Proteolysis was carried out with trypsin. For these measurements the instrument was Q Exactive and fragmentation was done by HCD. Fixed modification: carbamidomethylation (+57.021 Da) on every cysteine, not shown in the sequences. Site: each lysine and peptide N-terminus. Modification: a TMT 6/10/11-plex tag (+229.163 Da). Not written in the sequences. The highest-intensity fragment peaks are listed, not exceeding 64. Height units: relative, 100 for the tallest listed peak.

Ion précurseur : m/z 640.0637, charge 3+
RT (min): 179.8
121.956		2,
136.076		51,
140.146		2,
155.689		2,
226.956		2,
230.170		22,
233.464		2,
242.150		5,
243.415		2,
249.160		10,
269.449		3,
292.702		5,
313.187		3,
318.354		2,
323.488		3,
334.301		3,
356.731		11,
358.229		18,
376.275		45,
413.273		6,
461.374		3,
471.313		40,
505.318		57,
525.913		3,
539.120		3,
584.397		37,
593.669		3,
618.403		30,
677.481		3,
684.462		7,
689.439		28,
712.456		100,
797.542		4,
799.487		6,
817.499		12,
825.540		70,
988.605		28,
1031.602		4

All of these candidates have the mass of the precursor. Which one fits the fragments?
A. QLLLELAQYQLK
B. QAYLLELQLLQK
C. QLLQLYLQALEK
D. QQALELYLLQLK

C
Ion matches (b and y): 4 for A, 2 for B, 11 for C and 2 for D.

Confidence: secure
Labelled peaks:
712.456 → b4
825.540 → b5
505.318 → y2
136.076 → imm(Y)
376.275 → y1
471.313 → b2
584.397 → b3
618.403 → y3
689.439 → y4
988.605 → b6
230.170 → tag ion
358.229 → b1
817.499 → y5
684.462 → a4
799.487 → y5-H2O
242.150 → int(LQ)
797.542 → a5
313.187 → int(LQA)